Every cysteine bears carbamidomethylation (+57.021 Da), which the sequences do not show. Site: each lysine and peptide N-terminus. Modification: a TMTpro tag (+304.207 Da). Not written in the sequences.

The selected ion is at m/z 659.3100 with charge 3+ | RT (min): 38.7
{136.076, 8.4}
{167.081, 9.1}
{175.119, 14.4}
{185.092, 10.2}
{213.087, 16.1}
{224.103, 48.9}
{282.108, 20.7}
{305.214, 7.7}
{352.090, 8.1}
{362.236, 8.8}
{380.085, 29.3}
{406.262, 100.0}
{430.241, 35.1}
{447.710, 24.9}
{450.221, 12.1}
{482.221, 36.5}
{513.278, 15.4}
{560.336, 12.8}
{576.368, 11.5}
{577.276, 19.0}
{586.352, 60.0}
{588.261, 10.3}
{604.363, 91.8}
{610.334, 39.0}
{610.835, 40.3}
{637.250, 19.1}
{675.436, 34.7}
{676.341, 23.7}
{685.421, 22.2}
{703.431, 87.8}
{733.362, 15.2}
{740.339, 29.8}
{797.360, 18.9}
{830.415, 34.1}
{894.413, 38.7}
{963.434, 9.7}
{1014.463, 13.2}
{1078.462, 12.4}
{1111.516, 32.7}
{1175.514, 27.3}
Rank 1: TPTVPDS[Phospho]PGYM[Oxidation]GPTR (0.99)
Modifications: phosphorylation on S7 and oxidation on M11
Elemental formula: C76[13C]7H132N19[15N]2O30PS
Precursor mass error: -0.1 ppm
Bond coverage: 9 of 14
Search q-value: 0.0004
Taxon: Homo sapiens
Residues whose order the peaks leave open: P2-T3, P5-S7, G12-T14
Annotated peaks: immonium Y at 136.076, y(1)+ at 175.119, internal PD-CO at 185.092, internal PD at 213.087, cleaved tag at 305.214, internal PDS[Phospho] at 380.085, b(1)+ at 406.262, y(4)+ at 430.241, y(8)++ at 447.710, y(9)-H3PO4++ at 482.221, y(5)-CH4SO+ at 513.278, a(3)+ at 576.368, y(5)+ at 577.276, b(3)-H2O+ at 586.352, y(11)-H3PO4++ at 588.261, b(3)+ at 604.363, y(11)++ at 637.250, a(4)+ at 675.436, y(6)-CH4SO+ at 676.341, b(4)-H2O+ at 685.421, b(4)+ at 703.431, y(7)-CH4SO+ at 733.362, y(6)+ at 740.339, y(7)+ at 797.360, y(8)-CH4SO+ at 830.415, y(8)+ at 894.413, y(9)-H3PO4+ at 963.434, y(10)-H3PO4+ at 1078.462, y(11)-H3PO4+ at 1175.514

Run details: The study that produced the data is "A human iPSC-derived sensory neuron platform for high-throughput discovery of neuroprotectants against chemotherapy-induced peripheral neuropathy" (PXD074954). Sample from Homo sapiens. Sample details: run type: fraction series; extract: Fe-NTA phosphopeptide enrichment; fraction: 21. Proteolysis: trypsin. The peptide ions were fragmented by HCD; the mass spectrometer was Orbitrap Ascend.